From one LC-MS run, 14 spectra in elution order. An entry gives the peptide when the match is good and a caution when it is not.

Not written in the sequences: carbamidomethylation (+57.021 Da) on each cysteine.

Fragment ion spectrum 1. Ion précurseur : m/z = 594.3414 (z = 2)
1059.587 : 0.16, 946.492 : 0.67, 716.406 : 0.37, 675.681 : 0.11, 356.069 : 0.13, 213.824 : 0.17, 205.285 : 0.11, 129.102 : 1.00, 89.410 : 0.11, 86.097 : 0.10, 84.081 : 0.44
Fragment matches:
84.081,immonium K-NH3
86.097,immonium L/I
716.406,y7
946.492,y9
1059.587,y10
Top candidate: KITEGDKLAGR
Certainty: 90%

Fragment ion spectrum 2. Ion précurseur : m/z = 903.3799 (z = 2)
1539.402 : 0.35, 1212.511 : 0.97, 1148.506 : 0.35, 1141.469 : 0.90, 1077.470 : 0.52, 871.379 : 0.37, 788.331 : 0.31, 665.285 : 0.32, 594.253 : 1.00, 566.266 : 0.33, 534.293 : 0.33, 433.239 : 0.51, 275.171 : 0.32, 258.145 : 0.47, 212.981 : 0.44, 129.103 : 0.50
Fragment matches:
129.103,y1-H2O
258.145,y2-NH3
275.171,y2
433.239,y4
534.293,y5
594.253,b5
665.285,b6
788.331,y14^2
871.379,p-CH4SO^2
1077.470,y10-CH4SO
1141.469,y10
1148.506,y11-CH4SO
1212.511,y11
Top candidate: (ac)-STPEHASDEEM(ox)TSAQK
Certainty: 90%

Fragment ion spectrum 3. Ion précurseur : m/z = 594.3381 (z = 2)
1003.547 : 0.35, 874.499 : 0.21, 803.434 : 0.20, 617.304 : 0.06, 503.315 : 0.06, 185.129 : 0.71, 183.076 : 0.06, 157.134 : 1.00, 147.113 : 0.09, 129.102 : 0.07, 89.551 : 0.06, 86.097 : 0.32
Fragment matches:
86.097,immonium L/I
129.102,y1-H2O
147.113,y1
157.134,a2
185.129,b2
503.315,y4
874.499,y8
1003.547,y9
Top candidate: ALEANSVLKDK
Certainty: 90%

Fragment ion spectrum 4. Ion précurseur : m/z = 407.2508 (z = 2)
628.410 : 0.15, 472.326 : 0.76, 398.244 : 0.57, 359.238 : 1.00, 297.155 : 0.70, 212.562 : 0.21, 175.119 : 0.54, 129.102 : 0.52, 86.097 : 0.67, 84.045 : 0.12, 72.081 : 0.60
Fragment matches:
72.081,immonium V
84.045,immonium Q-NH3
86.097,immonium L/I
175.119,y1
359.238,y3
398.244,p-H2O^2
472.326,y4
628.410,y6
Top candidate: QGGVIAIR
Certainty: 85%

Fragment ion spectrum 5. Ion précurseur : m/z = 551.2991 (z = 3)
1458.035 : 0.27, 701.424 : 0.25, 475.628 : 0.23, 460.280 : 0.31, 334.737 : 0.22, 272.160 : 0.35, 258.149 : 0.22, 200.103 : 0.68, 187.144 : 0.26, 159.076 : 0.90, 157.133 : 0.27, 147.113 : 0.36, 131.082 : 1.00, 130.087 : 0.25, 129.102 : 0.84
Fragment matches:
129.102,y1-H2O
130.087,y1-NH3
131.082,a2
147.113,y1
159.076,b2
200.103,int(AQ)
258.149,y2-H2O
272.160,b3
460.280,y4
701.424,y7
Top candidate: SALAQAQSGHVAAALEK
Certainty: 90%

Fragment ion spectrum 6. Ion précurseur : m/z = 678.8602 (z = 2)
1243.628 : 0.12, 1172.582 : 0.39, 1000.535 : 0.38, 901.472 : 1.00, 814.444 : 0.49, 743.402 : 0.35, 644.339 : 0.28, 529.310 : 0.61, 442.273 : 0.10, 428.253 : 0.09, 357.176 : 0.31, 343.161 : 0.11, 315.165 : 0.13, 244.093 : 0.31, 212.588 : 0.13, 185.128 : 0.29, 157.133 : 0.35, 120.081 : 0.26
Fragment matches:
157.133,a2
185.128,b2
244.093,int(AGD)
343.161,int(AGDV)
357.176,b4
442.273,y4
529.310,y5
644.339,y6
743.402,y7
814.444,y8
901.472,y9
1000.535,y10
1172.582,y12
1243.628,y13
Top candidate: IAGDVSAVDSPIGR
Certainty: 99%

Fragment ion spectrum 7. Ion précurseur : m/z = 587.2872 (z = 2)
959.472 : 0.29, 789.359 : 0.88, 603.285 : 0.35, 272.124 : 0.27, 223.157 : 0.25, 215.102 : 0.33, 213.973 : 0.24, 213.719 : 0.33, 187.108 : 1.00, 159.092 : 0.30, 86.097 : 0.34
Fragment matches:
86.097,immonium L/I
159.092,immonium W
187.108,a2
215.102,b2
272.124,b3
603.285,y5
789.359,y6
959.472,y8
Top candidate: DVGLWNDAQR
Certainty: 90%

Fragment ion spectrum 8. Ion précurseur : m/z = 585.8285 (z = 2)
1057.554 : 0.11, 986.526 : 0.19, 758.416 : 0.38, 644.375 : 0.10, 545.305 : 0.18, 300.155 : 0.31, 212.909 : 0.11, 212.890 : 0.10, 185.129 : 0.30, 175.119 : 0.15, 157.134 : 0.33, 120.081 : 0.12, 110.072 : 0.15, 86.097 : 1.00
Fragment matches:
86.097,immonium L/I
157.134,a2
175.119,y1
185.129,b2
300.155,b3
545.305,y4
644.375,y5
758.416,y6
986.526,y8
Top candidate: LADLNVLQER
Certainty: 99%

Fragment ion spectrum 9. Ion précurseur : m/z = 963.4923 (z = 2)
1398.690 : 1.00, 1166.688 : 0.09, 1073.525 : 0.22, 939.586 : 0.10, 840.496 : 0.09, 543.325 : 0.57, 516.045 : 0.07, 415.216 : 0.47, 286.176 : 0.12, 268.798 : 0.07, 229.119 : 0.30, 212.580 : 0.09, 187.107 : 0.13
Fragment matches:
187.107,b2
229.119,int(VE)
286.176,b3
415.216,b4
543.325,y5
1073.525,y11
1398.690,y14
Top candidate: SVVEIPLDGSAAEDPSAIR
Certainty: 90%

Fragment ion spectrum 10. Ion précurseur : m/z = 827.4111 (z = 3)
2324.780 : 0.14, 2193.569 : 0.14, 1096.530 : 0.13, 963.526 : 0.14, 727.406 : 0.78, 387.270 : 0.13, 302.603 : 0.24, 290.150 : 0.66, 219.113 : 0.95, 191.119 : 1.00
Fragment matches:
191.119,a2
219.113,b2
290.150,b3
387.270,y3
727.406,y6
963.526,y8
Top candidate: AFAADVDVVTFDHEHVPQDVLR
Certainty: 60%

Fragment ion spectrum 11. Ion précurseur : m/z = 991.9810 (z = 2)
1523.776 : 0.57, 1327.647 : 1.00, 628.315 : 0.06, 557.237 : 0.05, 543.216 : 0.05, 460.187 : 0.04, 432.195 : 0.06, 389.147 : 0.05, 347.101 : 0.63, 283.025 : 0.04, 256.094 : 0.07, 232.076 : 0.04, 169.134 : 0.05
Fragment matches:
232.076,b2
347.101,b3
389.147,int(CDL)
432.195,a4
460.187,b4
557.237,b5
1327.647,y12
1523.776,y14
Top candidate: ACDLPVPENDEAIAEALR
Certainty: 90%

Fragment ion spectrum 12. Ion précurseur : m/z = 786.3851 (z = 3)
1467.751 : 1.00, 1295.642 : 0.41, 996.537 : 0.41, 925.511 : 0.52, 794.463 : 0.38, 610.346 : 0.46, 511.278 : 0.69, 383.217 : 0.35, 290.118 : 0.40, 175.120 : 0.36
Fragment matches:
175.120,y1
290.118,b3
383.217,y3
511.278,y5
610.346,y6
794.463,y8
925.511,y9
996.537,y10
1467.751,y15
Top candidate: SAMLEVVCPSSEAAMALVGAAHR
Certainty: 90%

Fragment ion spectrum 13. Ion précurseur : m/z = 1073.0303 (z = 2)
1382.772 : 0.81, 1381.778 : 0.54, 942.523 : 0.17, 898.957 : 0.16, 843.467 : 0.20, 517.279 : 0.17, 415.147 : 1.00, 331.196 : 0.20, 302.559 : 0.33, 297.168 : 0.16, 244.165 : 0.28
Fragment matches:
244.165,y2
331.196,y3
415.147,int(PDSD)
517.279,y4
843.467,y7
1381.778,y12
1382.772,y12 iso1
Top candidate: SDFPDSDPTLQVNLVWSPK
Certainty: 90%

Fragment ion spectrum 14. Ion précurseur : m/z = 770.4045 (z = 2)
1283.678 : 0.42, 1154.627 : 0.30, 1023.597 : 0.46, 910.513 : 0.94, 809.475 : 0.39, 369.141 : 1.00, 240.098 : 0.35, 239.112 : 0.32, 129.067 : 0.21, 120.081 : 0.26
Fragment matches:
120.081,immonium F
239.112,b2-H2O
240.098,b2-NH3
369.141,b3-NH3
910.513,y7
1023.597,y8
1154.627,y9
1283.678,y10
Top candidate: QQEMLTFLNIFR
Certainty: 90%

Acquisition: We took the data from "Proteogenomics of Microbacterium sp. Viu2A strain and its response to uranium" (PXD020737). The material is from Microbacterium sp. Shotgun proteomics of the bacterium Microbacterium sp. Viu2A exposed to 10 µM uranyl nitrate versus an unexposed control. Cells were sampled 30 min, 4 h and 24 h after exposure, and proteins were identified against a database derived from the strain's complete genome. Experimental condition: strain: Viu2A. Proteins were digested with trypsin. Which instrument? Q Exactive HF.